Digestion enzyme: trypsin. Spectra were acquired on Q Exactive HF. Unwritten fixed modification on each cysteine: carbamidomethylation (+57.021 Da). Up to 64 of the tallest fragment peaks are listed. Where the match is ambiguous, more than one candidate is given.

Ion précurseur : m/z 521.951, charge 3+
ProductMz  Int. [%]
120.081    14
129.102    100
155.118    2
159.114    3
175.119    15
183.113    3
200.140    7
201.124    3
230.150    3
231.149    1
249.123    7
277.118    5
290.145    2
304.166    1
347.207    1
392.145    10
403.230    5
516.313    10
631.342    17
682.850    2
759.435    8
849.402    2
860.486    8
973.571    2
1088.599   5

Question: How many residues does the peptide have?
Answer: Its length is 13 residues.

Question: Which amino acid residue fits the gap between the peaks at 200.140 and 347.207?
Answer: Delta = 147.067; match: phenylalanine (F) (residue mass 147.068).

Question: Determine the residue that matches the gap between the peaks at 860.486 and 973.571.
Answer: Gap 113.085: leucine or isoleucine (L/I), residue mass 113.084.

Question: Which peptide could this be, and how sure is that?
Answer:
1. AKFEDLTKDLLDR (confident)

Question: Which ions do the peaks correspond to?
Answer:
| m/z | ion |
|---|---|
| 120.081 | imm F |
| 175.119 | y1 |
| 183.113 | b2-17 |
| 200.140 | b2 |
| 230.150 | internal TK |
| 249.123 | internal FE-28 |
| 277.118 | internal FE |
| 290.145 | y2 |
| 347.207 | b3 |
| 392.145 | internal FED |
| 403.230 | y3 |
| 516.313 | y4 |
| 631.342 | y5 |
| 682.850 | y11^2 |
| 759.435 | y6 |
| 860.486 | y7 |
| 973.571 | y8 |
| 1088.599 | y9 |

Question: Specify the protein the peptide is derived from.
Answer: Chaperone protein DnaK (dnaK, A0A4Y3QNS4, Microbacterium testaceum), residues 279 to 291; the same sequence is also encoded elsewhere (other genes: 2).

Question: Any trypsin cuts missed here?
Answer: Total missed: 2 (after K2 and K8).

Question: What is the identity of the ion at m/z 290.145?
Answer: The peak at m/z 290.145 is assigned to y2, which represents the last 2 residues (DR), charge 1+.